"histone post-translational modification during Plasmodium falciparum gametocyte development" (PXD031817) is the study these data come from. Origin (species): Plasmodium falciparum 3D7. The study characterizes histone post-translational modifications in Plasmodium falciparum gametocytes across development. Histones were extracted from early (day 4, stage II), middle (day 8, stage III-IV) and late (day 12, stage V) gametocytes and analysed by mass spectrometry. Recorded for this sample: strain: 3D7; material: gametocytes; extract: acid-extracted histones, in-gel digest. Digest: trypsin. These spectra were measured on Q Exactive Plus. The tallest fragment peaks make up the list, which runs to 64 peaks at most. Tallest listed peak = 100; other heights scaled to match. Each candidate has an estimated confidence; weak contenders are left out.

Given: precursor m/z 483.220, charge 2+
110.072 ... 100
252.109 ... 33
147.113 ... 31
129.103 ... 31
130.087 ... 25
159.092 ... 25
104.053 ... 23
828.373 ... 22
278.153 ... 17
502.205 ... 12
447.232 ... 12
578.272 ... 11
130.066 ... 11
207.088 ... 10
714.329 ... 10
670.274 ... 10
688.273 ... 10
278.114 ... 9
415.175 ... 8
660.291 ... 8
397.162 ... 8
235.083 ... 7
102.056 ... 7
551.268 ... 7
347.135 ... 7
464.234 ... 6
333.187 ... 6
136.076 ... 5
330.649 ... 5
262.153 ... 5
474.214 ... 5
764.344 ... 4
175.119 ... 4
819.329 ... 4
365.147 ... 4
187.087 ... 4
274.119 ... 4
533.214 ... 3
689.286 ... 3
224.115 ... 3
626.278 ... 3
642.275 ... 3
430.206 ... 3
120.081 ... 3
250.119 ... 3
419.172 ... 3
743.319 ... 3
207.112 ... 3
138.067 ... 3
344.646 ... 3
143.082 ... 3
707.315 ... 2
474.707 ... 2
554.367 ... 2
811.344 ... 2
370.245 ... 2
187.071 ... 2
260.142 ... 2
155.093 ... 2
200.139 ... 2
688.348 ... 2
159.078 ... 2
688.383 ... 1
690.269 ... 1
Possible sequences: {"HNYSWMK": 0.99}
Elemental formula: C44H60N12O11S | Bonds covered: 6 of 6 | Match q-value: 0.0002 | Species: Plasmodium falciparum | Neutral mass: 964.425 Da | Residues the ladder does not order: none
Annotated peaks:
104.053  M immonium
110.072  H immonium
129.103  y1-18
130.087  y1-17
136.076  Y immonium
147.113  y1
159.092  W immonium
224.115  a2
235.083  b2-17
250.119  internal NY-28
252.109  b2
260.142  y2-18
274.119  internal SW
278.114  internal NY
278.153  y2
344.646  b5(2+)
347.135  internal NYS-18
365.147  internal NYS
397.162  b3-18
415.175  b3
464.234  y3
474.214  precursor-18(2+)
474.707  precursor-17(2+)
502.205  b4
551.268  y4
670.274  b5-18
714.329  y5
811.344  y6-17
819.329  b6
828.373  y6